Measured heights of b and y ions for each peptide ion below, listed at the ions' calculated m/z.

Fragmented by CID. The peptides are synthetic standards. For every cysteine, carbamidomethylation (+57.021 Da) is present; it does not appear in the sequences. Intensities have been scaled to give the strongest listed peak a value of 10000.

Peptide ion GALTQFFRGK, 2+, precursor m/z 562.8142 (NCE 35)
204.13 563 [y2] / 242.15 997 [b3] / 327.69 40 [y5^2] / 343.20 1978 [b4] /
360.24 2053 [y3] / 391.72 520 [y6^2] / 442.24 7041 [y7^2] / 461.25 88 [b8^2] /
471.26 550 [b5] / 489.76 1926 [b9^2] / 498.78 7104 [y8^2] / 507.30 4258 [y4] /
534.30 1212 [y9^2] / 618.32 411 [b6] / 654.37 10000 [y5] / 765.39 1636 [b7] /
782.43 7192 [y6] / 883.48 5581 [y7] / 921.49 1842 [b8] / 978.52 825 [b9] /
996.56 2107 [y8] / 1067.60 12 [y9]

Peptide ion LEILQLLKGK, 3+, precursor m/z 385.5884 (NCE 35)
147.11 7 [y1] / 166.62 3 [y3^2] / 204.13 41 [y2] / 223.16 26 [y4^2] /
243.13 1671 [b2] / 279.70 42 [y5^2] / 332.23 64 [y3] / 343.73 142 [y6^2] /
356.22 153 [b3] / 400.27 690 [y7^2] / 445.31 164 [y4] / 456.82 10000 [y8^2] /
469.30 64 [b4] / 476.32 1 [b8^2] / 504.83 7 [b9^2] / 521.34 1215 [y9^2] /
558.40 196 [y5] / 597.36 60 [b5] / 686.46 177 [y6] / 710.44 16 [b6] /
799.54 15 [y7] / 823.53 7 [b7] / 912.62 1 [y8]

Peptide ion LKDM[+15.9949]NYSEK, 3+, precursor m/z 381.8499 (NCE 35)
147.11 597 [y1] / 179.11 58 [b3^2] / 182.10 163 [y3^2] / 242.19 620 [b2] /
252.63 125 [b4^2] / 263.63 699 [y4^2] / 276.16 533 [y2] / 309.65 807 [b5^2] /
320.65 437 [y5^2] / 357.21 721 [b3] / 363.19 10000 [y3] / 391.18 682 [b6^2] /
394.17 375 [y6^2] / 434.70 568 [b7^2] / 451.68 2993 [y7^2] / 499.22 1135 [b8^2] /
504.25 454 [b4] / 515.73 4280 [y8^2] / 526.25 1388 [y4] / 618.29 554 [b5] /
640.29 225 [y5] / 781.35 53 [b6] / 787.33 7 [y6] / 868.39 60 [b7]

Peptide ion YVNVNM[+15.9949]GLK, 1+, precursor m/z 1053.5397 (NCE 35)
317.22 526 [y3] / 377.18 1357 [b3] / 464.25 2344 [y4] / 476.25 1357 [b4] /
578.30 8208 [y5] / 590.29 1301 [b5] / 677.37 3621 [y6] / 737.33 2426 [b6] /
791.41 10000 [y7] / 794.35 1506 [b7] / 890.48 6846 [y8] / 907.43 6450 [b8]

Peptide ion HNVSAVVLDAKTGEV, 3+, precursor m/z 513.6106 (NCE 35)
176.09 7 [b3^2] / 247.13 186 [y2] / 252.11 46 [b2] / 255.13 299 [b5^2] /
267.15 37 [y5^2] / 304.66 386 [b6^2] / 351.18 219 [b3] / 354.20 2712 [b7^2] /
360.18 140 [y7^2] / 405.20 1003 [y4] / 410.74 3389 [b8^2] / 416.72 2283 [y8^2] /
438.21 175 [b4] / 466.26 715 [y9^2] / 468.25 2107 [b9^2] / 503.77 542 [b10^2] /
533.29 862 [y5] / 551.31 16 [y11^2] / 567.82 1462 [b11^2] / 594.83 81 [y12^2] /
604.33 1200 [y6] / 608.32 2229 [b6] / 618.34 557 [b12^2] / 644.36 93 [y13^2] /
646.85 1503 [b13^2] / 701.38 223 [y14^2] / 707.38 3054 [b7] / 711.37 10000 [b14^2] /
719.36 3867 [y7] / 820.47 198 [b8] / 832.44 1030 [y8] / 931.51 79 [y9] /
935.49 51 [b9] / 1006.53 245 [b10]

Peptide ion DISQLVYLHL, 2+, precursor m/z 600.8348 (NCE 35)
229.12 837 [b2] / 269.16 1070 [y2] / 316.15 278 [b3] / 379.23 10 [y6^2] /
382.24 793 [y3] / 443.26 112 [y7^2] / 444.21 484 [b4] / 486.78 2325 [y8^2] /
543.32 172 [y9^2] / 545.31 10000 [y4] / 557.29 2524 [b5] / 644.38 3970 [y5] /
656.36 6738 [b6] / 757.46 2358 [y6] / 819.42 811 [b7] / 885.52 646 [y7] /
932.51 1344 [b8] / 972.55 3582 [y8] / 1069.57 468 [b9] / 1085.64 1 [y9]

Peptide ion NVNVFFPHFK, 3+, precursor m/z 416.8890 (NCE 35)
147.11 124 [y1] / 214.12 2473 [b2] / 216.12 59 [y3^2] / 264.65 374 [y4^2] /
294.18 192 [y2] / 328.16 237 [b3] / 338.18 900 [y5^2] / 427.23 308 [b4] /
431.24 143 [y3] / 461.25 632 [y7^2] / 478.24 35 [b8^2] / 518.27 10000 [y8^2] /
528.29 1399 [y4] / 551.78 560 [b9^2] / 567.81 1250 [y9^2] / 574.30 689 [b5] /
675.36 573 [y5] / 721.37 56 [b6] / 822.43 1495 [y6] / 921.50 39 [y7] /
955.48 2 [b8]

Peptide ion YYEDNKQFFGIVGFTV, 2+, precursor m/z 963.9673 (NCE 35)
327.13 406 [b2] / 366.20 346 [y3] / 423.22 712 [y4] / 456.18 553 [b3] /
522.29 3953 [y5] / 571.20 620 [b4] / 618.27 163 [b9^2] / 635.38 552 [y6] /
646.78 261 [b10^2] / 685.25 708 [b5] / 692.40 2634 [y7] / 703.32 1080 [b11^2] /
736.38 197 [y13^2] / 752.86 914 [b12^2] / 781.37 2288 [b13^2] / 800.90 716 [y14^2] /
813.34 1479 [b6] / 839.47 3728 [y8] / 854.90 4602 [b14^2] / 882.44 831 [y15^2] /
941.40 3110 [b7] / 986.53 1218 [y9] / 1088.47 4263 [b8] / 1114.59 1168 [y10] /
1235.54 6646 [b9] / 1242.69 851 [y11] / 1292.56 1418 [b10] / 1356.73 971 [y12] /
1405.64 10000 [b11] / 1471.76 1022 [y13] / 1504.71 8682 [b12] / 1561.73 1261 [b13] /
1600.80 413 [y14] / 1708.80 509 [b14] / 1763.86 23 [y15]

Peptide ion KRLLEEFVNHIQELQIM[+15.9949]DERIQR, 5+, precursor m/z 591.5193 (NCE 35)
171.13 30 [b4^3] / 175.12 471 [y1] / 214.14 212 [b5^3] / 256.19 127 [b4^2] /
257.16 156 [b6^3] / 272.82 107 [y6^3] / 285.20 258 [b2] / 286.68 1088 [y4^2] /
303.18 330 [y2] / 306.18 251 [b7^3] / 320.71 488 [b5^2] / 321.83 346 [y7^3] /
339.20 248 [b8^3] / 351.21 6758 [y5^2] / 359.52 590 [y8^3] / 377.22 370 [b9^3] /
385.23 1063 [b6^2] / 398.29 263 [b3] / 402.21 459 [y9^3] / 408.72 530 [y6^2] /
416.26 735 [y3] / 422.90 2632 [b10^3] / 439.90 757 [y10^3] / 458.77 1062 [b7^2] /
460.60 908 [b11^3] / 482.24 1904 [y7^2] / 482.92 902 [y11^3] / 503.28 3076 [b12^3] /
508.30 2073 [b8^2] / 511.37 1114 [b4] / 538.78 3779 [y8^2] / 546.30 2358 [b13^3] /
563.30 4248 [y13^3] / 565.32 2832 [b9^2] / 572.36 3359 [y4] / 583.99 1559 [b14^3] /
602.81 3140 [y9^2] / 608.98 4551 [y14^3] / 633.85 10000 [b10^2] / 640.41 1172 [b5] /
647.00 4810 [y15^3] / 659.35 1772 [y10^2] / 664.37 2289 [b16^3] / 680.02 3867 [y16^3] /
690.39 2732 [b11^2] / 701.41 1190 [y5] / 713.39 1571 [b17^3] / 723.87 5835 [y11^2] /
751.73 2258 [b18^3] / 754.42 1658 [b12^2] / 769.46 1083 [b6] / 772.06 3918 [y18^3] /
787.90 9658 [y12^2] / 794.74 594 [b19^3] / 816.43 339 [y6] / 818.94 3235 [b13^2] /
844.44 2079 [y13^2] / 846.78 495 [b20^3] / 852.77 249 [y20^3] / 875.49 1703 [b14^2] /
884.47 366 [b21^3] / 890.46 303 [y21^3] / 912.97 520 [y14^2] / 916.53 320 [b7] /
939.52 2886 [b15^2] / 942.50 109 [y22^3] / 963.47 138 [y7] / 969.99 246 [y15^2] /
996.06 1036 [b16^2] / 1015.59 86 [b8] / 1019.53 306 [y16^2] / 1069.57 297 [b17^2] /
1076.55 63 [y8] / 1129.64 131 [b9] / 1157.58 12 [y18^2] / 1191.61 15 [b19^2] /
1204.61 14 [y9] / 1266.70 16 [b10] / 1317.69 9 [y10]

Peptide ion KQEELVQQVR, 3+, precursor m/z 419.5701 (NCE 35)
129.08 87 [b2^2] / 175.12 547 [y1] / 193.61 3 [b3^2] / 201.63 102 [y3^2] /
257.16 1503 [b2] / 258.13 112 [b4^2] / 265.66 2651 [y4^2] / 274.19 916 [y2] /
315.19 2170 [y5^2] / 364.20 5259 [b6^2] / 371.73 199 [y6^2] / 386.20 171 [b3] /
402.25 2961 [y3] / 428.23 730 [b7^2] / 492.26 685 [b8^2] / 500.77 94 [y8^2] /
515.25 730 [b4] / 530.30 10000 [y4] / 541.80 504 [b9^2] / 564.80 48 [y9^2] /
628.33 6919 [b5] / 629.37 2700 [y5] / 727.40 1958 [b6] / 742.46 20 [y6] /
855.46 96 [b7] / 983.52 12 [b8]

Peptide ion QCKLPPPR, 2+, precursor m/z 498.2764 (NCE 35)
175.12 859 [y1] / 265.64 109 [b4^2] / 272.17 830 [y2] / 289.10 335 [b2] /
314.17 125 [b5^2] / 362.69 105 [b6^2] / 411.22 214 [b7^2] / 417.19 540 [b3] /
434.25 897 [y7^2] / 466.28 10000 [y4] / 530.28 1340 [b4] / 579.36 1581 [y5] /
627.33 404 [b5] / 707.46 801 [y6] / 724.38 81 [b6] / 821.43 384 [b7] /
867.49 612 [y7]

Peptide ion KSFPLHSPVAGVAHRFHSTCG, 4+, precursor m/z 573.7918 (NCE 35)
182.10 17 [b3^2] / 216.13 140 [b2] / 236.07 853 [y2] / 237.47 184 [b6^3] /
281.11 88 [y5^2] / 287.17 116 [b5^2] / 334.48 69 [y8^3] / 337.12 300 [y3] /
354.64 88 [y6^2] / 355.53 1356 [b10^3] / 355.70 1356 [b6^2] / 358.16 203 [y9^3] /
363.20 199 [b3] / 374.54 100 [b11^3] / 391.19 1459 [y10^3] / 399.22 3440 [b7^2] /
407.56 255 [b12^3] / 410.19 147 [y11^3] / 424.15 754 [y4] / 431.24 160 [b13^3] /
460.26 566 [b4] / 476.93 397 [b14^3] / 497.28 1003 [b9^2] / 499.25 3914 [y14^3] /
501.22 798 [y8^2] / 528.26 2330 [y15^3] / 528.96 981 [b15^3] / 532.80 503 [b10^2] /
573.94 94 [y16^3] / 577.99 278 [b16^3] / 586.27 154 [y10^2] / 610.84 305 [b12^2] /
614.79 1229 [y11^2] / 623.67 1533 [b17^3] / 643.99 1166 [y18^3] / 646.36 663 [b13^2] /
650.30 1826 [y12^2] / 652.68 546 [b18^3] / 686.37 1854 [b19^3] / 699.84 566 [y13^2] /
708.28 475 [y6] / 710.40 1986 [b6] / 714.89 100 [b14^2] / 722.02 9111 [y20^3] /
739.71 1798 [b20^3] / 748.36 10000 [y14^2] / 791.88 5103 [y15^2] / 792.94 1726 [b15^2] /
797.43 1471 [b7] / 860.41 848 [y16^2] / 864.38 344 [y7] / 866.48 140 [b16^2] /
894.48 40 [b8] / 916.95 166 [y17^2] / 965.48 523 [y18^2] / 978.52 38 [b18^2] /
993.55 35 [b9] / 1001.44 246 [y8] / 1064.59 11 [b10] / 1072.47 166 [y9] /
1082.53 2 [y20^2] / 1228.56 29 [y11] / 1291.72 3 [b13] / 1299.60 12 [y12] /
1428.77 4 [b14]

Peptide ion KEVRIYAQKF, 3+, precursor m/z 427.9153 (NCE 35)
166.09 3396 [y1] / 179.11 3 [b3^2] / 211.62 32 [y3^2] / 247.14 39 [y4^2] /
257.16 238 [b4^2] / 258.14 123 [b2] / 294.18 710 [y2] / 385.22 180 [y6^2] /
395.23 359 [b6^2] / 422.24 3091 [y3] / 430.75 438 [b7^2] / 463.27 248 [y7^2] /
493.28 480 [y4] / 494.78 1705 [b8^2] / 512.80 5586 [y8^2] / 513.31 5586 [b4] /
558.83 3369 [b9^2] / 577.32 10000 [y9^2] / 626.40 86 [b5] / 656.34 198 [y5] /
769.42 65 [y6] / 789.46 96 [b6] / 860.50 1083 [b7] / 925.53 12 [y7] /
988.56 637 [b8]

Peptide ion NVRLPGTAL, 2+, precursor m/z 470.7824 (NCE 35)
132.10 4 [y1] / 203.14 1051 [y2] / 214.12 731 [b2] / 242.16 2 [b4^2] /
290.68 3 [b5^2] / 304.19 95 [y3] / 319.19 21 [b6^2] / 361.21 224 [y4] /
364.23 3 [y7^2] / 369.72 1287 [b7^2] / 370.22 1287 [b3] / 405.24 10000 [b8^2] /
413.76 220 [y8^2] / 458.26 2852 [y5] / 483.30 3250 [b4] / 571.34 508 [y6] /
580.36 117 [b5] / 637.38 276 [b6] / 727.45 3115 [y7] / 738.43 2385 [b7] /
809.46 1671 [b8] / 826.51 30 [y8]